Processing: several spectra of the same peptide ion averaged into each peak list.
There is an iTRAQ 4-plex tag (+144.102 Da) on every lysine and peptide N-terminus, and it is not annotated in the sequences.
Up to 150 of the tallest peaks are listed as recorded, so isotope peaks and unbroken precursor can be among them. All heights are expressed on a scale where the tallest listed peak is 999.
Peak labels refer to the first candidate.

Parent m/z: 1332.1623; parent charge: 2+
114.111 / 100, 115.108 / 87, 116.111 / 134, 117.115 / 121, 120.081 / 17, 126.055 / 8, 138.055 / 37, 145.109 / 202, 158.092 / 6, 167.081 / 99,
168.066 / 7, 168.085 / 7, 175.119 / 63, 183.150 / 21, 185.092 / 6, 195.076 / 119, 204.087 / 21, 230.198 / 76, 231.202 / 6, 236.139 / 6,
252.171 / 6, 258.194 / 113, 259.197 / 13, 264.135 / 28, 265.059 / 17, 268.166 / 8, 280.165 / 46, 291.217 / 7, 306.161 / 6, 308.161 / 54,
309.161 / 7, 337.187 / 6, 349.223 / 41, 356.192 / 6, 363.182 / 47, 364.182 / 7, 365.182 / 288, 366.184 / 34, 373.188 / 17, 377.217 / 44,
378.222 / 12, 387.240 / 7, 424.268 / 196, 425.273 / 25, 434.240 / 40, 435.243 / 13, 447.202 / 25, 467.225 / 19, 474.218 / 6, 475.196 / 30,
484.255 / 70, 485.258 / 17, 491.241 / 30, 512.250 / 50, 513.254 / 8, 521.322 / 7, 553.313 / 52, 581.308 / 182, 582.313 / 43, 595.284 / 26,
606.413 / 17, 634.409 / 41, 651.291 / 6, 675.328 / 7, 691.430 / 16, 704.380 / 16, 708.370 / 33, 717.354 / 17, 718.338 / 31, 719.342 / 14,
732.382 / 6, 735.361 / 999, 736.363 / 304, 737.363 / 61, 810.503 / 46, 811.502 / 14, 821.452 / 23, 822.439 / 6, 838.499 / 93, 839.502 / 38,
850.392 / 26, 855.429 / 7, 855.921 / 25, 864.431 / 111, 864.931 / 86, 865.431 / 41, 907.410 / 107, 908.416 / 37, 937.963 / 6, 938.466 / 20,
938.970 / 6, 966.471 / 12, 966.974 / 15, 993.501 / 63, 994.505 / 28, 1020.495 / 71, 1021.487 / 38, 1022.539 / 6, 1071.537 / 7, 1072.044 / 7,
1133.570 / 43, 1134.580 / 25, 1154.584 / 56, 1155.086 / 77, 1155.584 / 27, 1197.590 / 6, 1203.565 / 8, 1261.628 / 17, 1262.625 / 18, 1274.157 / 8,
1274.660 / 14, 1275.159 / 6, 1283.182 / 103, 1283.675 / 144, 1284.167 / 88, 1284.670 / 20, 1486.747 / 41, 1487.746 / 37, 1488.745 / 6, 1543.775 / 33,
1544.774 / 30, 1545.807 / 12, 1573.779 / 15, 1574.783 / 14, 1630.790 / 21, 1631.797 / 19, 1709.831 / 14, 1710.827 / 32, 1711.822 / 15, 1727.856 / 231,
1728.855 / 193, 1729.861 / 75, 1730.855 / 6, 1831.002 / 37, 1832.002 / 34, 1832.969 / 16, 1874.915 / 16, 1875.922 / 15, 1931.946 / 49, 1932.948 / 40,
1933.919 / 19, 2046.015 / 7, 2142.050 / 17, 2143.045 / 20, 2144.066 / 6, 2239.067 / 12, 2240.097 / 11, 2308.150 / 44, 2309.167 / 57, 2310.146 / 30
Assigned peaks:
y1 175.119
y2 306.161
y3 363.182
y4 491.241
y6 735.361
y7 850.392
y8 907.410
y9 1020.495
y10 1133.570
y11 1261.628
y13 1486.747
y14 1543.775
y15 1630.790
y16 1727.856
y16++ 864.431
y17 1874.915
y17++ 937.963
y18 1931.946
y18++ 966.471
y20++ 1071.537
y22++ 1203.565
b1 258.194
b5 732.382
y1-NH3 158.092
y4-NH3 474.218
y6-NH3 718.338
y16-H2O 1709.831
y16-NH3 1710.827
y16-H2O++ 855.429
y16-NH3++ 855.921
y22-H3PO4 2308.150
y22-H3PO4++ 1154.584
b3-H3PO4 424.268
b4-H3PO4 521.322
b5-H3PO4 634.409
b6-H3PO4 691.430
b7-H3PO4 838.499
b17-H3PO4 1831.002
a1 230.198
a5 704.380
p-H3PO4++ 1283.182
int. PS-H2O 167.081
int. PS 185.092
int. PS(ph) 265.059
int. PIG 268.166
int. PFQ 373.188
int. PSGPQ 467.225
int. PS(ph)PI 475.196
int. PSGPQQ 595.284
F immonium 120.081
whole tag 145.109
tag reporter 114.111
tag reporter 115.108
tag reporter 116.111
tag reporter 117.115
int. PS-H2O isotope 168.085
a1 isotope 231.202
b1 isotope 259.197
y3 isotope 364.182
b3-H3PO4 isotope 425.273
y6-NH3 isotope 719.342
y6 isotope 736.363
y6 2nd isotope 737.363
b7-H3PO4 isotope 839.502
y16++ isotope 864.931
y16++ 2nd isotope 865.431
y8 isotope 908.416
y18++ isotope 966.974
y9 isotope 1021.487
y20++ isotope 1072.044
y10 isotope 1134.580
y22-H3PO4++ isotope 1155.086
y22-H3PO4++ 2nd isotope 1155.584
y11 isotope 1262.625
p-H3PO4++ isotope 1283.675
p-H3PO4++ 2nd isotope 1284.167
p-H3PO4++ 3rd isotope 1284.670
y13 isotope 1487.746
y13 2nd isotope 1488.745
y14 isotope 1544.774
y15 isotope 1631.797
y16-NH3 isotope 1711.822
y16 isotope 1728.855
y16 2nd isotope 1729.861
y16 3rd isotope 1730.855
b17-H3PO4 isotope 1832.002
y17 isotope 1875.922
y18 isotope 1932.948
y22-H3PO4 isotope 2309.167
y22-H3PO4 2nd isotope 2310.146
Top hit: IPS(ph)PIGFPSGPQQLLGDPFQGMR
Estimated probability: 0.99
Could also be: n/a
Modifications: phosphorylation on S3; Monoisotopic mass: 2662.3100 Da; Intensity explained: 75%; Bonds covered: 18 of 22; Stretches of unproven order: P2-S3, P4-I5, P11-Q12, P18-F19

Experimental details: The analysed material came from Mus musculus. How were the ions fragmented? By HCD.